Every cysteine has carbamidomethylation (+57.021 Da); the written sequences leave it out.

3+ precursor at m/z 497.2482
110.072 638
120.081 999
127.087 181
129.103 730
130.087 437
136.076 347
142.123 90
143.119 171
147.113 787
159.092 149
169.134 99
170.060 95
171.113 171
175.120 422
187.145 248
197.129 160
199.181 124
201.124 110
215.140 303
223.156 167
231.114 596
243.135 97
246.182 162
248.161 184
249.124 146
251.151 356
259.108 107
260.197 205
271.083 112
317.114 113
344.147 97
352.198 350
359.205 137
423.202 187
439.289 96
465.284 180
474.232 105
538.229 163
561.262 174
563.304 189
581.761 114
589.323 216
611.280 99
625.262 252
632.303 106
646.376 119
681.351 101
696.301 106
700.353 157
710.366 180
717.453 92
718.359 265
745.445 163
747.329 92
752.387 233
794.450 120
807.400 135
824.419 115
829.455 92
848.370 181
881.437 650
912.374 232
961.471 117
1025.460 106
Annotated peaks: 110.072 is imm. H; 175.120 is y1; 187.145 is a2; 197.129 is b2-H2O; 215.140 is b2; 352.198 is int(TLH); 359.205 is y3-CH4SO; 423.202 is y3; 465.284 is b4; 474.232 is y4-CH4SO; 538.229 is y4; 561.262 is y5-CH4SO; 581.761 is y10^2; 625.262 is y5; 632.303 is y6-CH4SO; 696.301 is y6; 747.329 is y7-CH4SO; 794.450 is b7; 912.374 is y8; 1025.460 is y9
Peptide call: ITLHITDASDM[Oxidation]TR, secure
Molecular formula: C61H104N18O23S | Backbone bonds with an ion: 9 of 12 | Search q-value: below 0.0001 | Protein match: Zinc finger protein ZPR1 (ZPR1, O75312) | Position in protein: 311-323 | Protein's organism: Homo sapiens | Precursor neutral mass: 1488.723 Da

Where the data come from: The biological material was derived from Homo sapiens. Cleavage enzyme: trypsin. For these spectra the fragmentation method was HCD.